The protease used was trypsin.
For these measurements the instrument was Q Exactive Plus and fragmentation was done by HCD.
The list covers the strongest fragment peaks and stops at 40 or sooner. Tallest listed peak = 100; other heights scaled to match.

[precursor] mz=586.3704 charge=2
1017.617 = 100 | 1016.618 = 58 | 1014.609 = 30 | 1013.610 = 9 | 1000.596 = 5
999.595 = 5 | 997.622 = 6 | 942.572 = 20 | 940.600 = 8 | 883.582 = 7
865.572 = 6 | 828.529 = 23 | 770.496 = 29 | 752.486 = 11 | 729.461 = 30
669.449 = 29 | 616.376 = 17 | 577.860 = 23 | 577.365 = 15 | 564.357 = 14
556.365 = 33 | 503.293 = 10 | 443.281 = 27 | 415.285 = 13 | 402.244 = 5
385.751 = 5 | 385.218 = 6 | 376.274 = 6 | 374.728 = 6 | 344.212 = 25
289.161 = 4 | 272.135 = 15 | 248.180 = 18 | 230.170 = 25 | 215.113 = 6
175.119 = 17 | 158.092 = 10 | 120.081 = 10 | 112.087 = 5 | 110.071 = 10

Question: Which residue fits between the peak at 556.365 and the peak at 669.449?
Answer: The difference is 113.084, which corresponds to leucine or isoleucine (L/I), residue mass 113.084.

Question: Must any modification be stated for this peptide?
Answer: Yes, the peptide carries a TMT 6/10/11-plex tag on the N-terminus.

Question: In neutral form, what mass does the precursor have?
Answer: Evaluating 2 × (m/z − 1.00728) gives 1170.726 Da.

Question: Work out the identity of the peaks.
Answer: 112.087 imm R-NH3, 158.092 y1-NH3, 175.119 y1, 215.113 y2-NH3, 230.170 tag ion, 272.135 y3-NH3, 289.161 y3, 344.212 b1, 385.218 y4-NH3, 402.244 y4, 415.285 a2, 443.281 b2, 503.293 y5, 556.365 b3, 577.365 precursor-H2O++, 577.860 precursor-NH3++, 616.376 y6, 669.449 b4, 729.461 y7, 752.486 b5-H2O, 770.496 b5, 828.529 y8, 865.572 b6-H2O, 883.582 b6, 940.600 b7, 997.622 b8

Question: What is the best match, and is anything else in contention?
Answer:
  [TMT6plex]-NVIITLGGR [99%]

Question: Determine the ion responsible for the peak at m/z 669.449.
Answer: mz=669.449; ion=b4; description=the first 4 residues (NVII), charge 1+

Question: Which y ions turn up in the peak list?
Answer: y1, y3, y4, y5, y6, y7 and y8.